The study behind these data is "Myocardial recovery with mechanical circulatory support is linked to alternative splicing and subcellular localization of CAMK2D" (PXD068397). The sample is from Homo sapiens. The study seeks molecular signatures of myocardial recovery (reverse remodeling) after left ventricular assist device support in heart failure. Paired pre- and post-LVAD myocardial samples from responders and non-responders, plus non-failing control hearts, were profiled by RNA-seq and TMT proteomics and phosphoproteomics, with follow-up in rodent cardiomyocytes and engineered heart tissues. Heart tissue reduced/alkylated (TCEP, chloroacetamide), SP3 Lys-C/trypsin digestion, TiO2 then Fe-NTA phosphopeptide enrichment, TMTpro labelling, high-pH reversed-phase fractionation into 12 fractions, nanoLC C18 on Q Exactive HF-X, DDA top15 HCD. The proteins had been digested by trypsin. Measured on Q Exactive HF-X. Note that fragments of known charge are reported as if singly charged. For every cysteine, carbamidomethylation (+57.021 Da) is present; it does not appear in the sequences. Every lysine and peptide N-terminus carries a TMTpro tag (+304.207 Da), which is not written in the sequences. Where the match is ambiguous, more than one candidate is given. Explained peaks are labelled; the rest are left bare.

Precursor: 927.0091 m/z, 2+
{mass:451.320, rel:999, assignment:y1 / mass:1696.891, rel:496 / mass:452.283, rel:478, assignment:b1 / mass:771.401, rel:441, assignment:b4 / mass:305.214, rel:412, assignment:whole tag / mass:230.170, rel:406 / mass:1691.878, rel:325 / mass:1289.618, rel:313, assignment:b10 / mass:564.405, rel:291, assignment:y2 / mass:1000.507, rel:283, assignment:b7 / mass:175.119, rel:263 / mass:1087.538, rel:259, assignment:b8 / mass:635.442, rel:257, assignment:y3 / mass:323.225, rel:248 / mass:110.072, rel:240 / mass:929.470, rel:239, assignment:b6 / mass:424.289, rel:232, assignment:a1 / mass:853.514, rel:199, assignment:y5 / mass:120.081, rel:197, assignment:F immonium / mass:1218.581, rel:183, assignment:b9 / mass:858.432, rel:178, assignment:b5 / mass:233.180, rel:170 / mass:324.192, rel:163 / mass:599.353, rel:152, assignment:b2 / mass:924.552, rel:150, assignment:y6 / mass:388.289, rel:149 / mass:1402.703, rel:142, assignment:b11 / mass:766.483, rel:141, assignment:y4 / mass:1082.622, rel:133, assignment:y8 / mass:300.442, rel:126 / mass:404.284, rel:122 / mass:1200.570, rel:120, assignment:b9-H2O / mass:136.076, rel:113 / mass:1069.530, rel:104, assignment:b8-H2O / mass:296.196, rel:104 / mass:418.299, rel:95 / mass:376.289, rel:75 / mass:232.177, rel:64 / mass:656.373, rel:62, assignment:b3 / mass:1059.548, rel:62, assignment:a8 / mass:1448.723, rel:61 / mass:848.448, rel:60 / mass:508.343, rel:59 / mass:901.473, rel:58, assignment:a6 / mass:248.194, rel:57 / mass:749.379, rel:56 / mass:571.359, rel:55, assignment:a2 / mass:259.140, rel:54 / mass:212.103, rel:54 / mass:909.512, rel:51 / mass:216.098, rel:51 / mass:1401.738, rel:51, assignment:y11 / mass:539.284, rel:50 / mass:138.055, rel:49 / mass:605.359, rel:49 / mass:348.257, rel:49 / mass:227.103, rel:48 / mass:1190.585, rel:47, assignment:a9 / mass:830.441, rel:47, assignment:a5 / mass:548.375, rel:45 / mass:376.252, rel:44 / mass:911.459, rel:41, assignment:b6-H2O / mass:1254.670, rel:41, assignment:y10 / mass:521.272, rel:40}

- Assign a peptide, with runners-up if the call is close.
  FFGDSAASMAIK
Probability correct: 0.99
Not ruled out: none close

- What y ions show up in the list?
  y1, y2, y3, y4, y5, y6, y8, y10 and y11.

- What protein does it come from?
  Hypoxia up-regulated protein 1 (HYOU1, Q9Y4L1), residues 80 to 91.

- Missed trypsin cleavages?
  The peptide contains none.